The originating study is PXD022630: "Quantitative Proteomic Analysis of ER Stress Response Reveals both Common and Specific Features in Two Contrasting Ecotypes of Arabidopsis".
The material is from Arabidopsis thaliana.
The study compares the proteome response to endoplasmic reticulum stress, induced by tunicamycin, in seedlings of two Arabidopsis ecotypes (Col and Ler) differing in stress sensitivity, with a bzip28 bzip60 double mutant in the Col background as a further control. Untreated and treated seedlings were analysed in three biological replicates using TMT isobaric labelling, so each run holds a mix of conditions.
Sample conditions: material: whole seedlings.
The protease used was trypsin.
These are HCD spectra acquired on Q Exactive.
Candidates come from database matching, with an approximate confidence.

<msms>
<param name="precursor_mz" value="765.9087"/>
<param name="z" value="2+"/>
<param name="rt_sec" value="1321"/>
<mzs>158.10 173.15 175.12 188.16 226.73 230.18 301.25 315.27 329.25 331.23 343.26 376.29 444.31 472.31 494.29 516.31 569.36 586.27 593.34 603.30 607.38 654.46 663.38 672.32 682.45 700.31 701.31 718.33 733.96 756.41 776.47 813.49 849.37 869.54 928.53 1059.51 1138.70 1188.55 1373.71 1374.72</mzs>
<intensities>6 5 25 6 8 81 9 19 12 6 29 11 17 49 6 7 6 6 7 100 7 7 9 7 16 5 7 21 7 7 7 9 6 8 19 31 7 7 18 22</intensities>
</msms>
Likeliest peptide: (tmt)-LEPLMN(deam)GGGQER (0.99)
PTMs: a TMT 6/10/11-plex tag on the N-terminus and deamidation on N6
Molecular formula: C61[13C]4H108N17[15N]O22S
Precursor error: +20.7 ppm
Bonds covered: 7 of 11
Stretches of unproven order: G7-E11
Ions assigned: 603.30 is y6 | 230.18 is whole tag | 472.31 is b2 | 1059.51 is y10 | 343.26 is b1 | 175.12 is y1 | 718.33 is y7 | 928.53 is b6 | 315.27 is a1 | 444.31 is a2 | 682.45 is b4 | 813.49 is b5 | 1188.55 is y11 | 654.46 is a4 | 701.31 is y7-NH3 | 586.27 is y6-NH3 | 569.36 is b3 | 849.37 is y8 | 158.10 is y1-NH3 | 700.31 is y7-H2O